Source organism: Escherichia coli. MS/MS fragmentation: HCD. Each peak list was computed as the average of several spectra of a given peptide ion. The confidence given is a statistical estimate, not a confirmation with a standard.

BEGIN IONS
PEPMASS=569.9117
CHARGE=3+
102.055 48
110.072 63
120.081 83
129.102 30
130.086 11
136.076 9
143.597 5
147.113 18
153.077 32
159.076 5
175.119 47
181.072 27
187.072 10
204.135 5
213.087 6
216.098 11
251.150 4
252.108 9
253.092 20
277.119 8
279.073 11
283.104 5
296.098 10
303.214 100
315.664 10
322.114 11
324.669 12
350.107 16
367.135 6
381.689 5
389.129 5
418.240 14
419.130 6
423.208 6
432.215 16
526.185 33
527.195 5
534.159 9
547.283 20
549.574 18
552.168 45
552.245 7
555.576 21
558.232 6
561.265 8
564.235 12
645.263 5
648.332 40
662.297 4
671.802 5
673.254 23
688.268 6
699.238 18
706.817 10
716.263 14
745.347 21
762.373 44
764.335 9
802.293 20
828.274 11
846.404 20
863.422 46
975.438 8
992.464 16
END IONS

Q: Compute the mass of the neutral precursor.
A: 1706.713 Da. Working: subtract the proton mass 1.00728 from the m/z, then multiply by 3.

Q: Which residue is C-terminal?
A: Arginine [R].

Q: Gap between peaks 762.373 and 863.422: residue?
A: Measured gap 101.049 versus residue mass 101.048: a match to threonine (T).

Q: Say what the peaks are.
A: Imm-E (102.06); Imm-H (110.07); Imm-F (120.08); y(2)-NH3(2+) (143.60); a(1) (153.08); internal AS (159.08); y(1) (175.12); b(1) (181.07); internal DA (187.07); internal TN (216.10); internal FE (277.12); b(2) (296.10); y(2) (303.21); y(5)-H2O(2+) (315.66); y(5)(2+) (324.67); b(3) (367.14); y(6)(2+) (381.69); internal DASD (389.13); y(3) (418.24); y(7)-H2O(2+) (423.21); y(7)(2+) (432.22); y(4) (547.28); y(9)-H2O(2+) (561.27); prec-NH3(3+) (564.24); y(5) (648.33); y(11)-H2O(2+) (662.30); a(6) (688.27); y(12)(2+) (706.82); b(6) (716.26); y(6)-NH3 (745.35); y(6) (762.37); y(13)(2+) (764.34); y(7) (863.42); y(8)-NH3 (975.44); y(8) (992.46)

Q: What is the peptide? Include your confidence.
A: [Carbamyl]-HDASDFETNTEDKR
Conf.: firm, 99%

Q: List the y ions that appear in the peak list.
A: y1, y2, y3, y4, y5, y6, y7, y8, y12 and y13.

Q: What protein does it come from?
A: Disulfide-bond oxidoreductase YghU (yghU, Q46845), residues 273 to 286.